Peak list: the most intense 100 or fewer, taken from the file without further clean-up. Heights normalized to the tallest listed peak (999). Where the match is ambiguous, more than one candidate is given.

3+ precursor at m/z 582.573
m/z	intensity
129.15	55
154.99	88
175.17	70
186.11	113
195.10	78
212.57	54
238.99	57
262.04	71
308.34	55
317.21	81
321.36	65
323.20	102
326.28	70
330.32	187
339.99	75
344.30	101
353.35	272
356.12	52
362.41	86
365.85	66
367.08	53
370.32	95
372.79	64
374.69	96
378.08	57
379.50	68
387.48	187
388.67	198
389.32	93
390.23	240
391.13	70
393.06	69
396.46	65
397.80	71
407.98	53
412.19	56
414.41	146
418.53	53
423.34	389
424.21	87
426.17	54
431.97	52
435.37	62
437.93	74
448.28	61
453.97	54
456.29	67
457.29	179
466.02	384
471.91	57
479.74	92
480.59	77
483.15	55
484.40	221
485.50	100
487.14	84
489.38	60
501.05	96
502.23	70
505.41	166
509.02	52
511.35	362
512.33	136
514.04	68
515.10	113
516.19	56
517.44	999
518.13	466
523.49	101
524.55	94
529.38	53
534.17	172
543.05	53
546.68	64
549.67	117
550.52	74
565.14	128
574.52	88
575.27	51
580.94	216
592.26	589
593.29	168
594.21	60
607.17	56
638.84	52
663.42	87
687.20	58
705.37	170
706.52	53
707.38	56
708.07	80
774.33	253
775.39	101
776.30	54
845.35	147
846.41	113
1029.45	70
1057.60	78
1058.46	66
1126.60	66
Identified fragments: y1 at 175.17, y2 at 262.04, y3 at 390.23, y4 at 505.41, y5 at 592.26, y6 at 705.37, y13³⁺ at 518.13, b2 at 195.10, b3 at 323.20, b8²⁺ at 437.93, y7-H3PO4 at 774.33, y8-H3PO4 at 845.35, y8-H3PO4²⁺ at 423.34, y12-H3PO4²⁺ at 663.42, b8-H3PO4²⁺ at 388.67, b7-H3PO4²⁺ or y6²⁺ at 353.35, y3 iso1 at 391.13, y5 iso1 at 593.29, y6 iso1 at 706.52, y7-H3PO4 iso1 at 775.39
Shortlist:
* HGKTPS[+79.9663]DAS[+79.9663]ISDQSR | 70%
* HGKT[+79.9663]PSDAS[+79.9663]ISDQSR | 20%
* HGKTPS[+79.9663]DASIS[+79.9663]DQSR | 5%
Protein: Kelch repeat-containing protein 1 (KEL1, P38853)

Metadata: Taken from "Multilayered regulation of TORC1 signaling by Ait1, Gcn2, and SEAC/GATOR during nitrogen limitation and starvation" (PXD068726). The sample was prepared from Saccharomyces cerevisiae. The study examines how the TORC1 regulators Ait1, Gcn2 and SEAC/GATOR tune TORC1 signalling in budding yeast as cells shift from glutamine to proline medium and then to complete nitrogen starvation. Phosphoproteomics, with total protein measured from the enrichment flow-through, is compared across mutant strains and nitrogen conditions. enzyme=trypsin. Mass spectrometer: Orbitrap Fusion Lumos. Expect fragment mass errors of up to 0.5 m/z.